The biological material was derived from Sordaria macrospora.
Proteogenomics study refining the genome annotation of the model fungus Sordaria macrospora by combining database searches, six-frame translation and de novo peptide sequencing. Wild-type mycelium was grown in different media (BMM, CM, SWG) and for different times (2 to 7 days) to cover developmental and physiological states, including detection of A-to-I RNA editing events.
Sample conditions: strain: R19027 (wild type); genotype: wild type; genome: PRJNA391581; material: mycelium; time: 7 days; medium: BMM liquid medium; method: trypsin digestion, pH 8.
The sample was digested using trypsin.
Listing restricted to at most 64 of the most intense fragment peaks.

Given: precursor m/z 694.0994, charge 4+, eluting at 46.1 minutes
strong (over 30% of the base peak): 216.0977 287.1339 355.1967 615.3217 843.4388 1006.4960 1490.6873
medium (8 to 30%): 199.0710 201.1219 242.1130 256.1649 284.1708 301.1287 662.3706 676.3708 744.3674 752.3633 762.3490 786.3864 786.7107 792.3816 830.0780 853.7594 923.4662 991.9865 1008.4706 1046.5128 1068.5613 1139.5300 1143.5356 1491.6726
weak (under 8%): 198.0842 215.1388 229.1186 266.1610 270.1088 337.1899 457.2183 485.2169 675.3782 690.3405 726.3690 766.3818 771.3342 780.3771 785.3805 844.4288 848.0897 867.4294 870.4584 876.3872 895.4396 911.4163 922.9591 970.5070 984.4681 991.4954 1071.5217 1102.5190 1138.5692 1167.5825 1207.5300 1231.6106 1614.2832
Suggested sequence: TNALQTYHGVVVPSYHYVEPYAHK
Est. probability: 0.90
Modified residues: none; Chemical formula: C129H185N33O36; Matched intensity: 59%; Cleavages seen: 11 of 23; Organism: Sordaria macrospora
Annotated peaks:
mz,ion
198.0842,b2-H2O
199.0710,b2-NH3
201.1219,internal VE-CO
216.0977,b2
229.1186,internal VE
256.1649,internal GVV
266.1610,y2-H2O
270.1088,b3-NH3
284.1708,y2
287.1339,b3
301.1287,internal YH
457.2183,internal YHGV
485.2169,b9-NH3²⁺
615.3217,y5
726.3690,y6-H2O
744.3674,y6
786.3864,y13-H2O²⁺
792.3816,b7
843.4388,y7
922.9591,y16²⁺
991.4954,y17²⁺
1006.4960,y8
1071.5217,b19-NH3²⁺
1143.5356,y9
1167.5825,b11-NH3
1490.6873,y12